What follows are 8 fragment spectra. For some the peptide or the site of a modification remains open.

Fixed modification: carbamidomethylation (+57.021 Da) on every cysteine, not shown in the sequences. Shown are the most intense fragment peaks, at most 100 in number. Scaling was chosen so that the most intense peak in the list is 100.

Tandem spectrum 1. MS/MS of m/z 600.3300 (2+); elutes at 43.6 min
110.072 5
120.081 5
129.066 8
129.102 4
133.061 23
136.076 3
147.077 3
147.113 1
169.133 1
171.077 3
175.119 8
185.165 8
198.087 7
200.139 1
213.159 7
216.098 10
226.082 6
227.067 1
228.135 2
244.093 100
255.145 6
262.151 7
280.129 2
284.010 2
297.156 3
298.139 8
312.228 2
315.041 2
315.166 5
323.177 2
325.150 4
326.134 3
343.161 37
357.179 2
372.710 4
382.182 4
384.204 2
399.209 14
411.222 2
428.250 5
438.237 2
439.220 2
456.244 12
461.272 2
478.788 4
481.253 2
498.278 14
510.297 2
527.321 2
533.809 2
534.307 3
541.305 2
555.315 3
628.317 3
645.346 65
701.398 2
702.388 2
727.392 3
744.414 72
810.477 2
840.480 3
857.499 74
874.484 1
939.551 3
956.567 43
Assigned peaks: 110.072 -> imm(H), 120.081 -> imm(F), 175.119 -> y1, 185.165 -> internal VL-CO, 200.139 -> internal QV-CO, 213.159 -> internal VL, 216.098 -> a2, 226.082 -> b2-H2O, 227.067 -> b2-NH3, 228.135 -> internal QV, 244.093 -> b2, 262.151 -> y2, 312.228 -> internal VLV, 315.166 -> a3, 323.177 -> y5(2+), 325.150 -> b3-H2O, 326.134 -> b3-NH3, 343.161 -> b3, 372.710 -> y6(2+), 382.182 -> y3-NH3, 384.204 -> internal FVH, 399.209 -> y3, 428.250 -> a4, 438.237 -> b4-H2O, 439.220 -> b4-NH3, 456.244 -> b4, 478.788 -> y8(2+), 481.253 -> y4-NH3, 498.278 -> y4, 527.321 -> a5, 533.809 -> y9-H2O(2+), 534.307 -> y9-NH3(2+), 555.315 -> b5, 628.317 -> y5-NH3, 645.346 -> y5, 702.388 -> b6, 727.392 -> y6-NH3, 744.414 -> y6, 840.480 -> y7-NH3, 857.499 -> y7, 956.567 -> y8
Putative IDs:
1. N(+0.98)QVLVFVHSR | about even, 50%
2. NQ(+0.98)VLVFVHSR | about even, 50%
Same sequence; the site is what is uncertain.
Precursor neutral mass: 1198.645 Da

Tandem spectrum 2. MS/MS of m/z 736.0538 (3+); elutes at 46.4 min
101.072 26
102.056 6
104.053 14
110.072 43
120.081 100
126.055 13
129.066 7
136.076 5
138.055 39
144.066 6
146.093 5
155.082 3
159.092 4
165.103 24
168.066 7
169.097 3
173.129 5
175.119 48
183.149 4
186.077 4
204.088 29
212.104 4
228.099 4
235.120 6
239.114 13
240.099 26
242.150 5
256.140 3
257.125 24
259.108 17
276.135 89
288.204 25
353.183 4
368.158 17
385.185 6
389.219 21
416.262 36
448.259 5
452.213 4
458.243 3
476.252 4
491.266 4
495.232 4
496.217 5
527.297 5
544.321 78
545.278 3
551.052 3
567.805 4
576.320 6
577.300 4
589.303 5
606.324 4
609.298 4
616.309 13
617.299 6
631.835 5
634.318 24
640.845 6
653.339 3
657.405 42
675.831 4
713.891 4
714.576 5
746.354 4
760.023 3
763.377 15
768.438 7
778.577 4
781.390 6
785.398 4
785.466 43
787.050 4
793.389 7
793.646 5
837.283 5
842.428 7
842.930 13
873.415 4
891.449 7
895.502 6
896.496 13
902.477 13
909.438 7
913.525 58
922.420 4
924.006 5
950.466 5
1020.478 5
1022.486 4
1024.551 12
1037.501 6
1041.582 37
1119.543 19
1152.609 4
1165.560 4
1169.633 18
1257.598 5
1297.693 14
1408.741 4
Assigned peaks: 101.072 -> imm(Q), 120.081 -> imm(F), 175.119 -> y1, 242.150 -> internal QL, 257.125 -> internal QQ, 259.108 -> b2-NH3, 276.135 -> b2, 288.204 -> y2, 385.185 -> internal QQQ, 389.219 -> b3, 416.262 -> y3, 448.259 -> a4, 458.243 -> b4-H2O, 476.252 -> b4, 527.297 -> y4-NH3, 544.321 -> y4, 545.278 -> b5-H2O, 606.324 -> a6, 616.309 -> b6-H2O, 617.299 -> b6-NH3, 634.318 -> b6, 640.845 -> y10-NH3(2+), 657.405 -> y5, 763.377 -> b7-H2O, 768.438 -> y6-NH3, 781.390 -> b7, 785.466 -> y6, 891.449 -> b8-H2O, 896.496 -> y7-NH3, 909.438 -> b8, 913.525 -> y7, 1020.478 -> b9-NH3, 1024.551 -> y8-NH3, 1037.501 -> b9, 1041.582 -> y8, 1152.609 -> y9-NH3, 1165.560 -> b10, 1169.633 -> y9, 1297.693 -> y10, 1408.741 -> y11-NH3
Putative IDs:
1. FQLSSAFQQQQQQIQQLR | almost certain, 99%
Monoisotopic mass: 2205.1291 Da
Explained intensity: 64%
Precursor neutral mass: 2205.140 Da

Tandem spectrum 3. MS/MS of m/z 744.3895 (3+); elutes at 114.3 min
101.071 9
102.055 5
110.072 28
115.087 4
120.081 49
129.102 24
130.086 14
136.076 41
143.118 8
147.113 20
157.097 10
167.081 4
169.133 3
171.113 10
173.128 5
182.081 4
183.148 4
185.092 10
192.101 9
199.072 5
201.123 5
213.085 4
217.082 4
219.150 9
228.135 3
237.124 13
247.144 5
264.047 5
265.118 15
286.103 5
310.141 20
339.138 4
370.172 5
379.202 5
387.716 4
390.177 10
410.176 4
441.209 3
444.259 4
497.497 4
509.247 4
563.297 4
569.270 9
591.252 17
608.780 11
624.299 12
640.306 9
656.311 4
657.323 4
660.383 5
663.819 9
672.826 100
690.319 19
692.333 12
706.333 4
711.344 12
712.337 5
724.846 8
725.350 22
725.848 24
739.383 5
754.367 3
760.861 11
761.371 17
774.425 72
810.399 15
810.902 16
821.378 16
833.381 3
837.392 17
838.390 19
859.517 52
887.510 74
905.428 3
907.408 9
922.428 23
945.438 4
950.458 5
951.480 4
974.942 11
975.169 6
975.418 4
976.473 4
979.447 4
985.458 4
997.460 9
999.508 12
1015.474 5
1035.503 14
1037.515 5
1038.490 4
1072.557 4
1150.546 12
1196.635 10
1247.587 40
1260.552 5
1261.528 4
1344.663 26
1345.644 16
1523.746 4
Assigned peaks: 102.055 -> imm(E), 120.081 -> imm(F), 129.102 -> y1-H2O, 130.086 -> y1-NH3, 147.113 -> y1, 157.097 -> internal VG, 185.092 -> internal PD-CO, 213.085 -> internal PD, 219.150 -> internal FV-CO, 228.135 -> internal NL, 247.144 -> internal FV, 310.141 -> internal PPD, 379.202 -> b7-NH3(2+), 387.716 -> b7(2+), 444.259 -> b8(2+), 509.247 -> y8-H2O(2+), 563.297 -> y4, 624.299 -> y10(2+), 660.383 -> b6, 663.819 -> y11-H2O(2+), 672.826 -> y11(2+), 692.333 -> y5, 774.425 -> b7, 821.378 -> y6, 859.517 -> a8, 887.510 -> b8, 922.428 -> y7, 1035.503 -> y8, 1072.557 -> y18(2+), 1150.546 -> y9, 1196.635 -> b11, 1247.587 -> y10, 1344.663 -> y11
Putative IDs:
1. SRLFVGNLPPDITEEEMRK | almost certain, 98%
Monoisotopic mass: 2230.1416 Da
Explained intensity: 53%
Precursor neutral mass: 2230.147 Da

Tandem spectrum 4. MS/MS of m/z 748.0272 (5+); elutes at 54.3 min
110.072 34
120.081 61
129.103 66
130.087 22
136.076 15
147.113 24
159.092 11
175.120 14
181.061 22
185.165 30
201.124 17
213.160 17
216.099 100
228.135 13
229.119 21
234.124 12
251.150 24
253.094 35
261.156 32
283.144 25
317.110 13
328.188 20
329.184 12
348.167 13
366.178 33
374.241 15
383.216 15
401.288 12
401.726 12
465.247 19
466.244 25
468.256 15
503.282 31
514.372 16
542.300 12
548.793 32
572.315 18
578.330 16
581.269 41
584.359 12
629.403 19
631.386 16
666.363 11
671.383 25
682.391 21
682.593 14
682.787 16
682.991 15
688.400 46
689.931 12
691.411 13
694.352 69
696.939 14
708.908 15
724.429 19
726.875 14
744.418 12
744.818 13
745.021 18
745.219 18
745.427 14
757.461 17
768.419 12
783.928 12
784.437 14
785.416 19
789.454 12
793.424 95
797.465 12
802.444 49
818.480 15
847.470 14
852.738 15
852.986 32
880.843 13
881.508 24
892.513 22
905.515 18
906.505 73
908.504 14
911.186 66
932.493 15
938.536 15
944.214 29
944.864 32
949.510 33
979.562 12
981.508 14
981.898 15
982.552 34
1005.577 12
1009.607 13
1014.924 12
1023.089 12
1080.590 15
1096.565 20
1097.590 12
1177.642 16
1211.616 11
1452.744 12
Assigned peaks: 110.072 -> imm(H), 120.081 -> imm(F), 129.103 -> y1-H2O, 130.087 -> y1-NH3, 147.113 -> y1, 185.165 -> internal IV-CO, 201.124 -> internal DI-CO, 213.160 -> internal IV, 216.099 -> b2, 228.135 -> internal LN, 229.119 -> internal DI, 251.150 -> internal IH, 253.094 -> internal HD, 261.156 -> y2, 328.188 -> internal DIV, 329.184 -> b3, 366.178 -> internal IHD, 374.241 -> y3, 401.726 -> y7(2+), 465.247 -> internal HDIV, 466.244 -> b4, 503.282 -> y4, 548.793 -> y9(2+), 581.269 -> b5, 631.386 -> y5, 666.363 -> a6, 671.383 -> y6-NH3, 682.391 -> y30(5+), 682.593 -> y30(5+) iso1, 688.400 -> y6, 694.352 -> b6, 724.429 -> b20(3+), 726.875 -> y12(2+), 744.418 -> prec-H2O(5+), 784.437 -> y7-H2O, 785.416 -> y7-NH3, 793.424 -> b7, 802.444 -> y7, 847.470 -> y14(2+), 880.843 -> b24(3+), 892.513 -> b17-H2O(2+), 906.505 -> b8, 911.186 -> y24(3+), 932.493 -> y8-NH3, 944.214 -> y25(3+), 949.510 -> y8, 981.898 -> y26(3+), 1005.577 -> b9, 1014.924 -> y27(3+), 1023.089 -> y17-H2O(2+), 1096.565 -> y9, 1211.616 -> y10, 1452.744 -> y12
Putative IDs:
1. SQIHDIVLVGGSTRIPKIQKLLQDFFNGKELNK | almost certain, 99%
Monoisotopic mass: 3735.0836 Da
Explained intensity: 67%
Precursor neutral mass: 3735.100 Da

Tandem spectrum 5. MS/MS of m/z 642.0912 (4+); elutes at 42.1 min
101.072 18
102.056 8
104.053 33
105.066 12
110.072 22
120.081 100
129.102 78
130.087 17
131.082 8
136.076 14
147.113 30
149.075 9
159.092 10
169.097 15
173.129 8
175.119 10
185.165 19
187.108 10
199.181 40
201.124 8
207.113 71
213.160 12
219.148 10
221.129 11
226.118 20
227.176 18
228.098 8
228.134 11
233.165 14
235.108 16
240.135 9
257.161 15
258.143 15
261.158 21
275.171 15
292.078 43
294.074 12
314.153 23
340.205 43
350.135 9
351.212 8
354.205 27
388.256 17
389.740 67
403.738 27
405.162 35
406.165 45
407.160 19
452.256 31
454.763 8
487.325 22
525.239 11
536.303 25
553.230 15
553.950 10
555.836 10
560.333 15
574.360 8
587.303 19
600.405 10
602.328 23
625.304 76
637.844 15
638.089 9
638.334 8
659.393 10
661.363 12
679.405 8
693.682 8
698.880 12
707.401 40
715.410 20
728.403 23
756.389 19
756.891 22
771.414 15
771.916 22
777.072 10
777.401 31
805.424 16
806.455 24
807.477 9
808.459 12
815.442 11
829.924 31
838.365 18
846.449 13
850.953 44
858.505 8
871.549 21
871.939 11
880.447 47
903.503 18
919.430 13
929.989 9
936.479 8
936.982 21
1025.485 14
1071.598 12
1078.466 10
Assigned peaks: 101.072 -> imm(Q), 110.072 -> imm(H), 120.081 -> imm(F), 129.102 -> y1-H2O, 130.087 -> y1-NH3, 147.113 -> y1, 257.161 -> y2-H2O, 258.143 -> y2-NH3, 275.171 -> y2, 354.205 -> b6(2+), 388.256 -> y3, 403.738 -> b7(2+), 487.325 -> y4, 560.333 -> b5, 587.303 -> y15(3+), 600.405 -> y5, 637.844 -> prec-NH3(4+), 638.089 -> prec-NH3(4+) iso1, 638.334 -> prec-NH3(4+) iso2, 679.405 -> a6, 693.682 -> b18(3+), 698.880 -> y12(2+), 707.401 -> b6, 756.389 -> y13(2+), 756.891 -> y13(2+) iso1, 829.924 -> y14(2+), 871.939 -> y15-NH3(2+), 880.447 -> y15(2+), 919.430 -> b16(2+), 929.989 -> y16(2+)
Putative IDs:
1. KRGFAFVTFDDHDSVDKIVIQK | almost certain, 99%
Monoisotopic mass: 2564.3387 Da
Explained intensity: 34%
Precursor neutral mass: 2564.336 Da

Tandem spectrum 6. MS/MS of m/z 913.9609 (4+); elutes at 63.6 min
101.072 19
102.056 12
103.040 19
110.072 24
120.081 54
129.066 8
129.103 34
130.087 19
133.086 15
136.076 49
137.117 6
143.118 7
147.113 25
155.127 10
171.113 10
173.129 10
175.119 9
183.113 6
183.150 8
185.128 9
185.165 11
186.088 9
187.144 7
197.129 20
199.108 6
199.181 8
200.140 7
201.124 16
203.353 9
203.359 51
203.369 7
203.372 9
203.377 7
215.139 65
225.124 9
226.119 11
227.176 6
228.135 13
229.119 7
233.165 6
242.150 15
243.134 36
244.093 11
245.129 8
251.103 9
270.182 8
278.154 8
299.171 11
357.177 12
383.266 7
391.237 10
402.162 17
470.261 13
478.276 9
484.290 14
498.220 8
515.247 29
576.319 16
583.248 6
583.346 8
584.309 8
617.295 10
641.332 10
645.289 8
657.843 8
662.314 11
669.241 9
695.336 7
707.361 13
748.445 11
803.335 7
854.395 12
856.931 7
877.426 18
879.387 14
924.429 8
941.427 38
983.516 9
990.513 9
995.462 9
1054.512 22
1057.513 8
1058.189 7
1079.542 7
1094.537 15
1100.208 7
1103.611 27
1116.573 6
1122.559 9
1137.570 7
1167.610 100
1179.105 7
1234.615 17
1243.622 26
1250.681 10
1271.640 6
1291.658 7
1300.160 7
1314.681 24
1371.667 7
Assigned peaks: 101.072 -> imm(Q), 102.056 -> a1, 110.072 -> imm(H), 129.103 -> y1-H2O, 130.087 -> y1-NH3, 147.113 -> y1, 215.139 -> a2, 225.124 -> b2-H2O, 243.134 -> b2, 278.154 -> y2, 299.171 -> internal GQL, 357.177 -> internal IQD, 391.237 -> y3, 470.261 -> internal IIQD, 576.319 -> y5, 583.248 -> internal PQGGQD, 707.361 -> y6, 854.395 -> y7, 877.426 -> y8-CH4SO, 941.427 -> y8, 990.513 -> y9-CH4SO, 1054.512 -> y9, 1122.559 -> y21-NH3(2+), 1137.570 -> y31(3+), 1234.615 -> b23-H2O(2+), 1243.622 -> b23(2+), 1291.658 -> b24-NH3(2+), 1300.160 -> b24(2+)
Putative IDs:
1. EIIQDVTLHDLDVANARPQGGQDILSM(+15.99)MGQLMK | highly likely, 85%
Monoisotopic mass: 3651.8059 Da
Explained intensity: 35%
Precursor neutral mass: 3651.814 Da

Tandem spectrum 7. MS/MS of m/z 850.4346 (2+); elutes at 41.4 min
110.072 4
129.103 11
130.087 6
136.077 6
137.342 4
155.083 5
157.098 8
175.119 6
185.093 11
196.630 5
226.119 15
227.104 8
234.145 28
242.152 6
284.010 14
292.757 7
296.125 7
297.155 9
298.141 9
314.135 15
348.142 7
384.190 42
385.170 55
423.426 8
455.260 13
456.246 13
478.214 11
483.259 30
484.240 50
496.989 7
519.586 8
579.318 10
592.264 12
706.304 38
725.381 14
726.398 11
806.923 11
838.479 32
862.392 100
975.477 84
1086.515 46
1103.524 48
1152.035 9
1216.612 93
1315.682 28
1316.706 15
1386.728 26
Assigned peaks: 129.103 -> y1-H2O, 130.087 -> y1-NH3, 157.098 -> a2, 185.093 -> b2, 227.104 -> internal PQ(+0.98), 234.145 -> y2, 242.152 -> internal LQ, 296.125 -> b3-H2O, 298.141 -> internal PQ(+0.98)A, 314.135 -> b3, 385.170 -> b4, 456.246 -> a5, 478.214 -> y4, 484.240 -> b5, 579.318 -> b6-H2O, 592.264 -> y5, 706.304 -> y6, 725.381 -> b7, 806.923 -> y15(2+), 838.479 -> b8, 862.392 -> y8, 975.477 -> y9, 1086.515 -> y10-NH3, 1103.524 -> y10, 1216.612 -> y11, 1315.682 -> y12, 1386.728 -> y13
Putative IDs:
1. SPQ(+0.98)AVLQLGVNNEDSK | highly likely, 90%
Monoisotopic mass: 1698.8424 Da
Explained intensity: 78%
Precursor neutral mass: 1698.855 Da

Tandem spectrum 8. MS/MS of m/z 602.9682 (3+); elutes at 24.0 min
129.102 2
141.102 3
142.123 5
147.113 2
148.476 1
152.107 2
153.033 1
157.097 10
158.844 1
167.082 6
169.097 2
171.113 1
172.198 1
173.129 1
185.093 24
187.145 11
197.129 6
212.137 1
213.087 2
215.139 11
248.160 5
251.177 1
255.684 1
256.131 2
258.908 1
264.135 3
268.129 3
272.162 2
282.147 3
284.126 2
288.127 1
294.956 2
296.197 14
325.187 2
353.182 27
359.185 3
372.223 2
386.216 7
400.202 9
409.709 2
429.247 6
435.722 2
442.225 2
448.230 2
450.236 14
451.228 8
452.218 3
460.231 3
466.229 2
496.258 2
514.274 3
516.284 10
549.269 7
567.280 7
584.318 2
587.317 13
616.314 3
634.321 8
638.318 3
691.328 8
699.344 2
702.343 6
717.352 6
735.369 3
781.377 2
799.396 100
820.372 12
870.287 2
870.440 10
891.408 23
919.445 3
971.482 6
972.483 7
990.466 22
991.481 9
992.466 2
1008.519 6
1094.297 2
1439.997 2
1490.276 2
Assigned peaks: 129.102 -> y1-H2O, 141.102 -> internal PA-CO, 147.113 -> y1, 157.097 -> a2, 167.082 -> b2-H2O, 169.097 -> internal PA, 185.093 -> b2, 213.087 -> internal PD, 256.131 -> internal SPA, 264.135 -> b3-H2O, 282.147 -> b3, 284.126 -> internal APD, 325.187 -> a4, 353.182 -> b4, 372.223 -> y3, 400.202 -> y8(2+), 429.247 -> y4, 435.722 -> y9(2+), 450.236 -> b5, 516.284 -> y5, 587.317 -> y6, 616.314 -> b7-H2O, 634.321 -> b7, 702.343 -> y7, 717.352 -> b8-H2O, 735.369 -> b8, 799.396 -> y8, 870.440 -> y9, 971.482 -> y10, 972.483 -> y10 iso1
Putative IDs:
1. PSPAPPSTTTAPDASGPQK | almost certain, 99%
Monoisotopic mass: 1805.8796 Da
Explained intensity: 57%
Precursor neutral mass: 1805.883 Da

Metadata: organism=Homo sapiens. Proteolytic enzyme: trypsin. The technique used to fragment the peptides was HCD.